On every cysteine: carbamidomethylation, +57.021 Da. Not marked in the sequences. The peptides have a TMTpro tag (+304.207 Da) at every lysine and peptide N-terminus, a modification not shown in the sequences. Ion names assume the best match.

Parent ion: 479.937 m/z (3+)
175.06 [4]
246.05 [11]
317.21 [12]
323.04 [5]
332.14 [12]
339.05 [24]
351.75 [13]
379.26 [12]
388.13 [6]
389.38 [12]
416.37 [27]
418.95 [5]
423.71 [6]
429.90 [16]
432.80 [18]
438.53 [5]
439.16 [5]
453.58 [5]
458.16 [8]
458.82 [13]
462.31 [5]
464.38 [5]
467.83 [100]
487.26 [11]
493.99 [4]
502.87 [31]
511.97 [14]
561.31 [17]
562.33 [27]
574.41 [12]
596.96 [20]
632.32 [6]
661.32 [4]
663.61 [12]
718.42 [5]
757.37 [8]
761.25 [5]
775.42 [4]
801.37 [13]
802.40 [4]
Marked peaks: 175.06 = y1, 246.05 = y2, 317.21 = y3, 416.37 = y4, 487.26 = y5, 574.41 = y6, 661.32 = y7, 718.42 = y8, 775.42 = y9, 388.13 = y9++, 562.33 = b3, 663.61 = b4, 389.38 = b6++, 432.80 = b7++, 511.97 = b9++, 561.31 = b10++, 596.96 = b11++, 632.32 = b12++, 757.37 = y9-H2O, 379.26 = y9-H2O++, 429.90 = y10-H2O++, 423.71 = b7-H2O++, 502.87 = b9-H2O++
Peptide call: TGVTGGSSAVAAR (almost certain, 99%)
Molecular formula: C53[13C]7H105N17[15N]2O21; Matched intensity: 56%; Backbone bonds with an ion: 10 of 12; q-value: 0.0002; Source protein: Regulator of G-protein signaling 9-binding protein (Rgs9bp, Q148R9); Protein's organism: Mus musculus; Measured neutral mass: 1436.789 Da; Order not shown by the fragments: T1-V3

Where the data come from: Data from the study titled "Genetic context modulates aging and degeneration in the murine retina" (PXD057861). Source organism: Mus musculus. Peptides were produced with trypsin as the protease. Instrument used: Orbitrap Eclipse. Fragmentation used: CID. The fragment scans are low resolution (about ±0.5 m/z).